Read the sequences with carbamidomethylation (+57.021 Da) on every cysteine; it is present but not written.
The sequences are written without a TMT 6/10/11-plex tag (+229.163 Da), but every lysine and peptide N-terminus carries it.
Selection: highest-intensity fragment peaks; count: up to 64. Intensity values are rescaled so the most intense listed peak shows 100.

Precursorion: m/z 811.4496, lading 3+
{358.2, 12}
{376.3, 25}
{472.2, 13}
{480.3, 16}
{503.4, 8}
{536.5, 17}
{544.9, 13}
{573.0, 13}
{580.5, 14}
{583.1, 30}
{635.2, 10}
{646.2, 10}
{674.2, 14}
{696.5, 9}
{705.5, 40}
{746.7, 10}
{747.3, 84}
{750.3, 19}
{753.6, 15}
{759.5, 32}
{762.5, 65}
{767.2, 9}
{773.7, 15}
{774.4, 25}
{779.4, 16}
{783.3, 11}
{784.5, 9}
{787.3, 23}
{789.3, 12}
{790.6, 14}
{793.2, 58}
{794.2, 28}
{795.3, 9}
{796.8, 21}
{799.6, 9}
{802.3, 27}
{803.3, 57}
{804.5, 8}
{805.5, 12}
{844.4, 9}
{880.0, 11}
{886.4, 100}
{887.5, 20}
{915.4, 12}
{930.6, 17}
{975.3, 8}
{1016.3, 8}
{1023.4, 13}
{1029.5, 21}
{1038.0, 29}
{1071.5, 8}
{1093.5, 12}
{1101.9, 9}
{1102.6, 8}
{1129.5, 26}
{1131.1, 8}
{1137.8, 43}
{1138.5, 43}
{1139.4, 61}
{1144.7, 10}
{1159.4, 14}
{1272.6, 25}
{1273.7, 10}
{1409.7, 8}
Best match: QNTTLGATQLSERPACVK (99%)
PTMs: only the fixed ones; Monoisotopic mass: 2431.3259 Da; Backbone bonds with an ion: 13 of 17; Protein match: Phosphatidylinositol 4-kinase alpha (PI4KA, P42356); Protein's organism: Homo sapiens; Residues whose order the peaks leave open: Q9-S11, P14-A15, C16-V17
Assigned peaks: y(5) 803.3, y(11)++ 759.5, y(17)++ 1038.0, y(1) 376.3, b(5) 787.3, y(15)++ 930.6, y(6)++ 480.3, b(4) 674.2, y(7)++ 544.9, b(9)++ or b(3) 573.0, b(2) 472.2, p-H2O+++ 805.5, b(1) 358.2, b(7) 915.4, y(14)++ 880.0, y(3) 635.2, b(6) 844.4, y(7)-NH3 1071.5, y(5) isotope 804.5, b(8) 1016.3

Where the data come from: Species sampled: Homo sapiens. Sample conditions: material: cells (streptavidin-enriched proximity-labeled proteins); genotype: doxycycline-inducible AT1R-APEX overexpression; extract: biotin-streptavidin enrichment; method: TMT multiplexed labeling, Orbitrap. Proteins were cut into peptides with trypsin. Precursors were fragmented using CID. The fragment scans are low resolution (about ±0.5 m/z).